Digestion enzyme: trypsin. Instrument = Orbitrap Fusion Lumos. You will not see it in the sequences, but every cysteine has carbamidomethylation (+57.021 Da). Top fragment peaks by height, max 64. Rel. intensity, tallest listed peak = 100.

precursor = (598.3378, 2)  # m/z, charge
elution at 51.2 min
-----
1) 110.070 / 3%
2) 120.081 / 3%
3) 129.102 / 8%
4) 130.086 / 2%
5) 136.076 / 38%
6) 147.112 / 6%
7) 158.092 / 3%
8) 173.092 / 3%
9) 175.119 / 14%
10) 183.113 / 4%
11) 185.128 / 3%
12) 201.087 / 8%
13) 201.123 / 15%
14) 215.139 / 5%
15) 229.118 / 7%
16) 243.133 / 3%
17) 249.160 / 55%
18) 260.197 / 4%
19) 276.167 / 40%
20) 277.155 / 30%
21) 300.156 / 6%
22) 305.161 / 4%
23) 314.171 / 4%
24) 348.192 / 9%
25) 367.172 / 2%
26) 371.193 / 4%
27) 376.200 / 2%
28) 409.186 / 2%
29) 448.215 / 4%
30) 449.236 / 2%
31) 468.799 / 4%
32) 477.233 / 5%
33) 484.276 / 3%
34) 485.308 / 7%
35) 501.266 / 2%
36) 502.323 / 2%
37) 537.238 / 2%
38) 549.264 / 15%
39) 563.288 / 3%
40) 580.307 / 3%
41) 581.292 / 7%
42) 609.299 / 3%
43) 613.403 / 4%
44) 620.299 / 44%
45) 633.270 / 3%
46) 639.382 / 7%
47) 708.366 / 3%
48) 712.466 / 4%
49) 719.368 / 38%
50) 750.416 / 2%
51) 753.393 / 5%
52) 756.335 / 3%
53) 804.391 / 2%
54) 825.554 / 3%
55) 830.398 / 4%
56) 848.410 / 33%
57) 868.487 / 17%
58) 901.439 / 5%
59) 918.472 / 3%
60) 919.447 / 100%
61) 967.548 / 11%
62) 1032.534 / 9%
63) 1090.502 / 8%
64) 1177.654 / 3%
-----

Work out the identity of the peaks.
110.070 = Imm-H | 129.102 = y1-H2O | 130.086 = y1-NH3 | 147.112 = y1 | 201.123 = a2 | 229.118 = b2 | 260.197 = y2 | 367.172 = TQH internal | 484.276 = y8++ | 502.323 = y4 | 639.382 = y5 | 750.416 = y6-NH3 | 868.487 = y7 | 918.472 = b8-H2O | 919.447 = b8-NH3 | 967.548 = y8 | 1032.534 = b9-NH3

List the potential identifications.
EVVTQHLELK, confident
Looks chimeric with: YLAEVATGDTR (2+), giving 175.119 = y1 | 276.167 = y2 | 277.155 = b2 | 348.192 = b3 | 448.215 = y4 | 477.233 = b4 | 549.264 = y5 | 620.299 = y6 | 719.368 = y7 | 848.410 = y8